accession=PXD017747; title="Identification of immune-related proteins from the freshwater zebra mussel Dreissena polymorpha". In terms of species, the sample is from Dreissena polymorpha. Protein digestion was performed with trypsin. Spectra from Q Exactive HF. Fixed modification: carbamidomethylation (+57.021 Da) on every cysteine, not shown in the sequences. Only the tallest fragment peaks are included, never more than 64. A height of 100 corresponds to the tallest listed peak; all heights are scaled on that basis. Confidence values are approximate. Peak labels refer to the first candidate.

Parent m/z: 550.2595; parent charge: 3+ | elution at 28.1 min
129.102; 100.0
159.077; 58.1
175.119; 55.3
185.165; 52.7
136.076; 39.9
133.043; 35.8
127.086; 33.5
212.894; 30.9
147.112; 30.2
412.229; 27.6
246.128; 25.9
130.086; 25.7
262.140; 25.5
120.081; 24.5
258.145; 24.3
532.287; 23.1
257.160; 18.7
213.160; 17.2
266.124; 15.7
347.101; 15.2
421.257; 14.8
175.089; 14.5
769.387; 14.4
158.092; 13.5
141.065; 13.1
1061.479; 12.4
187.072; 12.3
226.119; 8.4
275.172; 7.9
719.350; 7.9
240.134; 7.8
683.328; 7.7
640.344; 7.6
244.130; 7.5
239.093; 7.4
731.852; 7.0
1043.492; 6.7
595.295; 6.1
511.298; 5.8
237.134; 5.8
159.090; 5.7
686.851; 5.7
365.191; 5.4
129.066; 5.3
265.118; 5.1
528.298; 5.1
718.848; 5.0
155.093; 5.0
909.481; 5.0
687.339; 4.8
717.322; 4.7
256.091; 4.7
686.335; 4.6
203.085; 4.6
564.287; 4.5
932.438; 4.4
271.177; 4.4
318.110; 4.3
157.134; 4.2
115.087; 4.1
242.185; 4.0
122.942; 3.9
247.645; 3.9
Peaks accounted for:
y1: 147.11
y2: 275.17
y3: 412.23
y4: 511.30
y5: 640.34
y6: 769.39
y7: 932.44
y8: 1061.48
y9^2+: 595.30
y11^2+: 731.85
b2: 187.07
b3: 347.10
b6: 717.32
y1-18: 129.10
y1-17: 130.09
y2-18: 257.16
y2-17: 258.15
a2: 159.08
int VHQ: 365.19
imm C(cam): 133.04
imm Y: 136.08
Top candidate: DACLKEYEEVHQK (firm)
Calculated monoisotopic mass: 1647.7563 Da
Intensity explained: 47%
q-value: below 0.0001
Protein: Mitochondrial pyruvate carrier (DPMN_045808, A0A9D4D775)
Protein positions: 98-110
Residues whose order the peaks leave open: D1-A2